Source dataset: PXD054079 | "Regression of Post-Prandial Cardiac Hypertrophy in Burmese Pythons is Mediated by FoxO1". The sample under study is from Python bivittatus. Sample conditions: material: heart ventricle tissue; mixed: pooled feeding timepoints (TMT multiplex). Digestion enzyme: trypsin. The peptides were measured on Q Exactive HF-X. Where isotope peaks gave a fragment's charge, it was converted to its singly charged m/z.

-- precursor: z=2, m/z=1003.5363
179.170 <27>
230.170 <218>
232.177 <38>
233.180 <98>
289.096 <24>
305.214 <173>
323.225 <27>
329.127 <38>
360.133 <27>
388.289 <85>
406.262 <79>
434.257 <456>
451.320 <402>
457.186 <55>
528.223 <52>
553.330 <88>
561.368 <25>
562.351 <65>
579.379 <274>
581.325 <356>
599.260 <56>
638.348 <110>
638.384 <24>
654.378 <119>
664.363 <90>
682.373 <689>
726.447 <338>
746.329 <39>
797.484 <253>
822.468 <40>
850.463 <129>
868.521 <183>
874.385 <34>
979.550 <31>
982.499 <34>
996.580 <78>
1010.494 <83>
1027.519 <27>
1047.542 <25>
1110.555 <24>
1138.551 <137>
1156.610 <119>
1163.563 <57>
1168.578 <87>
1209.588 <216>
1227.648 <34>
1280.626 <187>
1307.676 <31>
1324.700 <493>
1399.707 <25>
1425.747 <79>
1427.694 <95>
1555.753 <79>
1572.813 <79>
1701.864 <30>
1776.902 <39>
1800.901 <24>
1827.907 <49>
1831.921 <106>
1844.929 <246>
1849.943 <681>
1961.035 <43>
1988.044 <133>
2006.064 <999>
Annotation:
m/z 451.32: y1 +K[+304.2071]
m/z 579.38: y2 +Q
m/z 726.45: y3 +F
m/z 797.48: y4 +A
m/z 868.52: y5 +A
m/z 996.58: y6 +Q
m/z 1156.61: y7 +C[+57.0215]
m/z 1227.65: y8 +A
m/z 1324.70: y9 +P
m/z 1425.75: y10 +T
m/z 1572.81: y11 +F
m/z 434.26: b1 +[+304.2071]-E
m/z 581.33: b2 +F
m/z 682.37: b3 +T
m/z 850.46: b5 +PA
m/z 1010.49: b6 +C[+57.0215]
m/z 1138.55: b7 +Q
m/z 1209.59: b8 +A
m/z 1280.63: b9 +A
m/z 1427.69: b10 +F
m/z 1555.75: b11 +Q
m/z 561.37: y2-H2O
m/z 562.35: y2-NH3
m/z 979.55: y6-NH3
m/z 1307.68: y9-NH3
m/z 664.36: b3-H2O
m/z 406.26: a1
m/z 553.33: a2
m/z 654.38: a3
m/z 822.47: a5
m/z 982.50: a6
m/z 1110.56: a7
m/z 1399.71: a10
m/z 2006.06: precursor
m/z 289.10: int C[+57.0215]Q
m/z 329.13: int PAC[+57.0215]
m/z 360.13: int AC[+57.0215]Q
m/z 457.19: int PAC[+57.0215]Q
m/z 528.22: int PAC[+57.0215]QA
m/z 599.26: int PAC[+57.0215]QAA
m/z 305.21: whole tag
Putative peptide: [+304.2071]-EFTPAC[+57.0215]QAAFQK[+304.2071]
Match confidence: high, 99%
Could also be: none close
Precursor mass error: -0.4 ppm | Bond coverage: 11 of 11 | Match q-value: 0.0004 | From protein: Hemoglobin subunit beta-2-like (LOC103064415, A0A9F2WLS5) | Residues: 122-133 | Protein's organism: Python bivittatus | Precursor neutral mass: 2005.058 Da | Residues whose order the peaks leave open: none